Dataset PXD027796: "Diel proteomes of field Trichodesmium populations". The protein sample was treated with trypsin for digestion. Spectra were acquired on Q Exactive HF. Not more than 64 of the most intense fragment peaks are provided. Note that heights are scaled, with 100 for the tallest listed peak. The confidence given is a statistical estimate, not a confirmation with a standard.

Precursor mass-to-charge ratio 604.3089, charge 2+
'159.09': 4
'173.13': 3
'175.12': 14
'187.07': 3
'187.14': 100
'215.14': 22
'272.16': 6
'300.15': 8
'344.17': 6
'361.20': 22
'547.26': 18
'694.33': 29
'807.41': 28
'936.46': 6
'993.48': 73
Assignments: 175.12 [y1], 361.20 [y2], 547.26 [y4], 694.33 [y5], 807.41 [y6], 936.46 [y7], 993.48 [y8], 215.14 [b2], 272.16 [b3], 344.17 [y2-17], 187.14 [a2], 187.07 [internal GE], 300.15 [internal LGE], 159.09 [imm(W)]
Peptide: TLGELFGEWR - 99%
Modified residues: none; Elemental formula: C56H82N14O16; Monoisotopic mass: 1206.6033 Da; Explained intensity: 99%; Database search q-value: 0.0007; Measured neutral mass: 1206.603 Da